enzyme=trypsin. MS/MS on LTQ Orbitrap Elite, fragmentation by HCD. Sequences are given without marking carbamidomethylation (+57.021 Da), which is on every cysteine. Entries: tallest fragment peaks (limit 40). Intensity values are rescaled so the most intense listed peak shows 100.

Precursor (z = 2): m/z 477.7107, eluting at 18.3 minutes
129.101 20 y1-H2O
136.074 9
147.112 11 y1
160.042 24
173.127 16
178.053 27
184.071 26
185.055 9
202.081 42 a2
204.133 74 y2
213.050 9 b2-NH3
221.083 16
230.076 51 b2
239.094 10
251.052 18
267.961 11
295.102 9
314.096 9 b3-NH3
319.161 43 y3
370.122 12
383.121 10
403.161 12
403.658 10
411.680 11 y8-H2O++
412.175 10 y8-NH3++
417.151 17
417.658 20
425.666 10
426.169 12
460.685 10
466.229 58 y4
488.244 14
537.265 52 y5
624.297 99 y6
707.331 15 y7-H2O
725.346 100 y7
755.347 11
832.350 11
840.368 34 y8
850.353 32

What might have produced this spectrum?
NDTSAFDGK
Estimated confidence: 0.99

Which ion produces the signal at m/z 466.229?
Ion y4 is the peak at m/z 466.229: the last 4 residues (FDGK), charge 1+.

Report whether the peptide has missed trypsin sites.
Zero.

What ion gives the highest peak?
m/z 725.346 is assigned as y7, that is, the last 7 residues (TSAFDGK), charge 1+.

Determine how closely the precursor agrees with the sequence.
Against the calculated m/z of 477.7118, the error is -2.3 ppm.